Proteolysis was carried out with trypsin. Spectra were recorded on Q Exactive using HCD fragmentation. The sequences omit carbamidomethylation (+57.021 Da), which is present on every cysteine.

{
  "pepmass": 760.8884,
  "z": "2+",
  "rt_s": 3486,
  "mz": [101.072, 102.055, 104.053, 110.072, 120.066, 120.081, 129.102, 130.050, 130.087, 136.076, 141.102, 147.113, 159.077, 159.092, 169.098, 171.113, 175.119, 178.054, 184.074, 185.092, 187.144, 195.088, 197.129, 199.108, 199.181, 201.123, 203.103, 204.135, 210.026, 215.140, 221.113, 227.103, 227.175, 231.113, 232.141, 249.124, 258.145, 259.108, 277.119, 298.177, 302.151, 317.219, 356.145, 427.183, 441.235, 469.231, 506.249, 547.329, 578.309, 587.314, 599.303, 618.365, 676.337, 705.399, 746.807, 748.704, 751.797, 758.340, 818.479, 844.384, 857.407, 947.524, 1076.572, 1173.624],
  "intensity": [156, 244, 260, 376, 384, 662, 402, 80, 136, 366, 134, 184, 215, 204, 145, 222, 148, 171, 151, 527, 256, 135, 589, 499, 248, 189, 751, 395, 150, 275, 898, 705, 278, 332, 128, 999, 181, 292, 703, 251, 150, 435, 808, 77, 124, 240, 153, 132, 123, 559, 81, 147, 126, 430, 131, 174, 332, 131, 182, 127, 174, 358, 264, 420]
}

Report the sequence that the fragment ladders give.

The precursor ion (m/z 760.8884, charge 2+) has a neutral mass of 1519.762 Da.

y series, C-terminal residue first, counted from water plus a proton (19.018):
y1 147.113: +128.095 = K
y2 204.135: +57.022 = G
y3 317.219: +113.084 = L/I
y5 547.329: +230.110 = a gap, perhaps E + T, or M + V
y6 618.365: +71.036 = A
y7 705.399: +87.034 = S
y8 818.479: +113.080 = L/I
y9 947.524: +129.045 = E
y10 1076.572: +129.048 = E
y11 1173.624: +97.052 = P
Taking the last y ion from MH+ leaves 347.15 = a gap of unknown composition

These singly charged ions give only part of the sequence: {347.15}PEELSA{230.110}LGK. I and L are not distinguished.

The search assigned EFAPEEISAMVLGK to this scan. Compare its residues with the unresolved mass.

- EFA: calculated 347.148, observed 347.15
- MV: calculated 230.109, observed 230.110
Peptide mass: 1519.759 Da (calculated).

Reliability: 99%
Fragment assignments:
102.055 a1
104.053 imm(M)
120.081 imm(F)
129.102 y1-H2O
130.087 y1-NH3
147.113 y1
204.135 y2
249.124 a2
259.108 b2-H2O
277.119 b2
302.151 internal-AMV
317.219 y3
356.145 internal-PEE
427.183 internal-APEE
469.231 internal-PEEI
547.329 y5
578.309 y11-H2O^2
587.314 y11^2
618.365 y6
705.399 y7
818.479 y8
947.524 y9
1076.572 y10
1173.624 y11